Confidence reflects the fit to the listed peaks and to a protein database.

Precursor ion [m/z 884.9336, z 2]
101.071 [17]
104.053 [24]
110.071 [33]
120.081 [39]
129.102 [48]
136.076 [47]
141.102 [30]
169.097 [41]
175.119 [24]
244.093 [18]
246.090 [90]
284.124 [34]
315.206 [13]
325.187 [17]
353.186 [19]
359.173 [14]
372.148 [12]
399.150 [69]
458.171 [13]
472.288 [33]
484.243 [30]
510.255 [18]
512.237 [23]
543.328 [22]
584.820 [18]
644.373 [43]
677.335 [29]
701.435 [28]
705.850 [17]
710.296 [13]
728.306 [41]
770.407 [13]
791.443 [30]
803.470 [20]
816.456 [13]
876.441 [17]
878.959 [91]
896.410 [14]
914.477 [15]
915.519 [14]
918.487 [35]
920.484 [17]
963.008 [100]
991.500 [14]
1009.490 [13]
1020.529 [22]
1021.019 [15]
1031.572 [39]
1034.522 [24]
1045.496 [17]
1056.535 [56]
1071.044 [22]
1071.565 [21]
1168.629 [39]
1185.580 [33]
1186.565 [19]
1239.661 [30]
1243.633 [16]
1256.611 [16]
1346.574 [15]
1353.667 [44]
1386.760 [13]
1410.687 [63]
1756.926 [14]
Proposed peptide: MNIGPAEGTQFIESFK
P(correct): 99%
Other candidates: none found
Molecular formula: C79H121N19O25S
Monoisotopic mass: 1767.8502 Da
Intensity explained: 28%
Bonds covered: 8 of 15
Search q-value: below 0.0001
Source protein: Triosephosphate isomerase (tpiA, B2UP29)
Protein positions: 13-28
Taxon: Akkermansia muciniphila
Precursor neutral mass: 1767.853 Da
Peaks accounted for: 101.071 is Q immonium | 104.053 is M immonium | 120.081 is F immonium | 129.102 is y1-18 | 246.090 is b2 | 359.173 is b3 | 510.255 is y4 | 677.335 is y12^2+ | 705.850 is y13^2+ | 770.407 is y6 | 1056.535 is y9 | 1185.580 is y10 | 1256.611 is y11 | 1353.667 is y12 | 1410.687 is y13

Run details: The analysed material came from Akkermansia muciniphila ATCC BAA-835. Conditions of this sample: strain: MucT (ATCC BAA-835); material: cells; medium: basal medium; treatment: vehicle control; time: 21 h. Proteins were cut into peptides with trypsin. Fragment spectra were generated by HCD and measured on Orbitrap Exploris 480.